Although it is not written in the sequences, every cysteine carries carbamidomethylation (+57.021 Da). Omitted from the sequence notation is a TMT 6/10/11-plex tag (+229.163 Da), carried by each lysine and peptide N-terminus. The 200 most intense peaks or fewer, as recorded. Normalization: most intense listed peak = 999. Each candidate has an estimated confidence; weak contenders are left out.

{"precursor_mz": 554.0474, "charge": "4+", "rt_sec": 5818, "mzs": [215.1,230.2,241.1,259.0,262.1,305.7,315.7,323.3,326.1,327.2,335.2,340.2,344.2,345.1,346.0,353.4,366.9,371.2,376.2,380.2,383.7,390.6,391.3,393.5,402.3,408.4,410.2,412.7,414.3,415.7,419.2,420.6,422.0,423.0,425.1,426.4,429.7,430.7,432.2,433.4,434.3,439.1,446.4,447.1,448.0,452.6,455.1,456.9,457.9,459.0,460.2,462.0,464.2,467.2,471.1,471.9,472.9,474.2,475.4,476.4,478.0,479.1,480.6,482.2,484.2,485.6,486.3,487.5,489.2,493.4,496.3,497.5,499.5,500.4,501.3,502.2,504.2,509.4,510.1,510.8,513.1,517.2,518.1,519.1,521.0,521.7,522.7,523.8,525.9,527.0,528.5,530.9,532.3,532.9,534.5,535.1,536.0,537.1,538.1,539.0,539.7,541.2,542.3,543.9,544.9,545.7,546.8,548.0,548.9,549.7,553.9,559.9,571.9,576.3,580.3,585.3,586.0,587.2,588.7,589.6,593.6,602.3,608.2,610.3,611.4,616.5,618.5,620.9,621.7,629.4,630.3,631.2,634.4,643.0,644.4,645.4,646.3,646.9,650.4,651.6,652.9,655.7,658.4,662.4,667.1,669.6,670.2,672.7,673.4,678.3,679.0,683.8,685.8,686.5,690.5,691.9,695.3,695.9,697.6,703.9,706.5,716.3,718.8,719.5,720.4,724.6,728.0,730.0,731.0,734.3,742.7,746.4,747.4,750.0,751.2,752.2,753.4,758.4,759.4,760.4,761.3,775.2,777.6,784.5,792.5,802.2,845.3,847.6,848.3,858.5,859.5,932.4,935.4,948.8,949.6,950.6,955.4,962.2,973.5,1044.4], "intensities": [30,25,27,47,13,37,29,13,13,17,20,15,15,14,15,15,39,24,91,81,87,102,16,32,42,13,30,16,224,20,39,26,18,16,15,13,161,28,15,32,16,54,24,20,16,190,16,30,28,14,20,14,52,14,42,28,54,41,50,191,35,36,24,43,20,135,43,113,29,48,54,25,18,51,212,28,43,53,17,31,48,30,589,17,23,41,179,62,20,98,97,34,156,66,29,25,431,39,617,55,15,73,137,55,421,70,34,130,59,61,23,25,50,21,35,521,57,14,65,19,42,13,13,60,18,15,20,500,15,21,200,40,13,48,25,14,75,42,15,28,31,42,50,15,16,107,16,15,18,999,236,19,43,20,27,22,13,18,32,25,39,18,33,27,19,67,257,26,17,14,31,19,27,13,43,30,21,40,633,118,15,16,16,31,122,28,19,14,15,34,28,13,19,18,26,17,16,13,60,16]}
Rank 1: ATVEEVDAAM[+15.9949]NARPHK, secure
Modified residues: oxidation on M10 | Theoretical neutral mass: 2212.1676 Da | Explained intensity: 42% | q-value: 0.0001 | From protein: Heterogeneous nuclear ribonucleoprotein A1 (Hnrnpa1, P04256) | Location: 63-78 | Neutral mass: 2212.160 Da | Cleavage: one end was not made by the enzyme
Peak assignments: 678.3 = y10++, 759.4 = b5+, 585.3 = y8++, 620.9 = y9++, 728.0 = y11++, 414.3 = y9+++, 501.3 = b3+, 630.3 = b4+, 476.4 = y6++, 452.6 = y10+++, 522.7 = b8++ or y12-H2O+++, 429.7 = b6++, 485.6 = y11+++, 792.5 = y12++, 760.4 = b5+ isotope, 487.5 = b7++, 669.6 = y10-H2O++, 390.6 = y8+++, 376.2 = y1+, 383.7 = y4++, 380.2 = b5++, 610.3 = y3+, 973.5 = b7+, 402.3 = b2+, 631.2 = b4+ isotope, 858.5 = b6+, 502.2 = b3+ isotope, 611.4 = y3+ isotope

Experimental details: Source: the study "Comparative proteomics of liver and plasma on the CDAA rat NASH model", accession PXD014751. The sample comes from Rattus norvegicus. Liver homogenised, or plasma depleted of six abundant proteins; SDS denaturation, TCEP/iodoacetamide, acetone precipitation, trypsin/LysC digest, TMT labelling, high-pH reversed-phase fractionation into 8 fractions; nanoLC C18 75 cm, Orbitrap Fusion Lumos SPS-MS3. Sample conditions: strain: Han Wistar (RjHan:WI); time: 12 weeks on diet; diet: CDAA and CSAA animals mixed in one TMT plex. The protease used was trypsin. For these measurements the instrument was Orbitrap Fusion Lumos and fragmentation was done by CID. MS2 resolution: low (0.5 m/z tolerance).